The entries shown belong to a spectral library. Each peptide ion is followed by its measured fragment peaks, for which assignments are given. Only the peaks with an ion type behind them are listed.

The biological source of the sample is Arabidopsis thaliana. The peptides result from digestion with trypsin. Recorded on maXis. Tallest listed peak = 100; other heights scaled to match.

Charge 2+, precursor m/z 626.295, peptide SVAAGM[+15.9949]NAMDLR
(240.130 9) "b3-H2O"
(258.145 60) "b3"
(288.203 100) "y2"
(329.182 8) "b4"
(358.208 11) "a5"
(368.191 10) "b5-H2O"
(386.200 10) "b5"
(403.228 14) "y3"
(425.181 15) "y7-NH3++"
(534.270 11) "y4"
(605.302 20) "y5"
(702.328 10) "y6-NH3"
(719.348 39) "y6"
(802.386 9) "y7-CH4SO"
(859.408 80) "y8-CH4SO"
(866.381 13) "y7"
(923.407 75) "y8"
(930.444 62) "y9-CH4SO"
(994.446 42) "y9"
(1001.483 65) "y10-CH4SO"
(1065.485 40) "y10"
Est. probability: 98%

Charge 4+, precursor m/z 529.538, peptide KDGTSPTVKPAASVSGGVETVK
(226.120 5) "b2-H2O"
(240.133 12) "internal PAA"
(244.130 6) "b2"
(246.182 7) "y2"
(327.167 14) "internal PAAS"
(345.195 7) "y7++"
(347.229 26) "y3"
(368.227 6) "internal KPAA"
(384.698 6) "b8-H2O++"
(388.711 9) "y8++"
(402.199 7) "b4"
(458.260 20) "y4-H2O"
(471.215 10) "b5-H2O"
(476.272 34) "y4"
(489.229 22) "b5"
(513.269 8) "internal PAASVS"
(568.271 6) "b6-H2O"
(568.311 6) "b12-H2O++"
(575.338 18) "y5"
(611.827 28) "b13-H2O++"
(620.832 19) "b13++"
(632.362 47) "y6"
(656.370 9) "y14-H2O++"
(669.316 8) "b7-H2O"
(687.327 14) "b7"
(689.382 85) "y7"
(758.402 21) "y8-H2O"
(768.388 20) "b8-H2O"
(776.415 100) "y8"
(786.398 52) "b8"
(896.486 5) "b9-H2O"
(914.492 21) "b9"
(1082.575 6) "b11"
Est. probability: 99%

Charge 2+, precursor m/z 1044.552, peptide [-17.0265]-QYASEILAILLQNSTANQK
(346.139 21) "b3"
(544.206 31) "b5-H2O"
(561.303 19) "y5"
(562.213 30) "b5"
(648.332 23) "y6"
(675.295 50) "b6"
(788.380 76) "b7"
(841.398 12) "b8-H2O"
(859.419 100) "b8"
(873.397 25) "y8-NH3"
(890.420 41) "y8"
(1085.599 19) "b10"
(1116.594 42) "y10"
(1229.682 21) "y11"
Est. probability: 99%

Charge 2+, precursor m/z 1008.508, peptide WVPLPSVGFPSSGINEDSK
(258.160 2) "a2"
(286.156 1) "b2"
(383.207 2) "b3"
(468.296 4) "a4"
(494.295 2) "internal PLPSV"
(496.290 9) "b4"
(592.253 1) "y5"
(680.376 2) "b6"
(752.354 1) "y15-NH3++"
(760.863 15) "y15++"
(779.442 4) "b7"
(849.394 2) "y8"
(865.932 100) "y17++"
(915.466 2) "y18++"
(936.423 1) "y9"
(983.541 4) "b9"
(999.997 4) "precursor-NH3++"
(1033.474 12) "y10"
(1180.545 2) "y11"
(1237.567 5) "y12"
(1238.565 5) "y12 iso1"
(1423.676 1) "y14"
(1520.720 22) "y15"
(1730.856 7) "y17"
Est. probability: 99%

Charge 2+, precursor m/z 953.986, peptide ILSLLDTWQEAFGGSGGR
(232.139 6) "y2"
(289.157 7) "y3"
(296.195 13) "b3-H2O"
(312.153 13) "internal LDT-H2O"
(314.206 31) "b3"
(330.166 10) "internal LDT"
(376.193 16) "y4"
(399.296 15) "a4"
(409.279 28) "b4-H2O"
(427.290 40) "b4"
(433.214 21) "y5"
(490.237 84) "y6"
(512.378 16) "a5"
(522.367 15) "b5-H2O"
(540.376 36) "b5"
(637.305 54) "y7"
(655.403 16) "b6"
(708.339 52) "y8"
(738.439 6) "b7-H2O"
(756.449 17) "b7"
(788.380 10) "y15-H2O++"
(837.385 55) "y9"
(840.904 14) "y16++"
(924.525 15) "b8-H2O"
(942.531 14) "b8"
(944.976 25) "precursor-H2O++"
(945.480 38) "precursor-NH3++"
(965.443 83) "y10"
(1070.587 11) "b9"
(1151.521 32) "y11"
(1252.574 30) "y12"
(1270.663 22) "b11"
(1367.600 100) "y13"
(1480.679 43) "y14"
(1680.801 23) "y16"
Est. probability: 99%